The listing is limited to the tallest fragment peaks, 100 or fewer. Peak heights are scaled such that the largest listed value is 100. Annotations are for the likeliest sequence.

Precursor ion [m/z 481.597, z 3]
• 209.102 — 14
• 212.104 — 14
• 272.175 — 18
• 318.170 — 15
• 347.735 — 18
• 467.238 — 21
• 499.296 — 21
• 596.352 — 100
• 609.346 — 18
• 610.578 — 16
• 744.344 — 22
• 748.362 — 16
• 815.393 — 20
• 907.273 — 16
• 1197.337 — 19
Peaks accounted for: 272.175 y2 +PR | 499.296 y4 +NL | 596.352 y5 +P | 748.362 b6 | 212.104 internal PN
Candidates: {"KYIDNNVPNLPR": "fairly confident"}
Mods: none; Calculated mass: 1441.7678 Da; Matched intensity: 48%; Residues whose order the peaks leave open: K1-N6, N9-L10, P11-R12

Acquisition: Sample conditions: organism: Plasmodium falciparum. Protein digestion was performed with trypsin. The peptide ions were fragmented by HCD.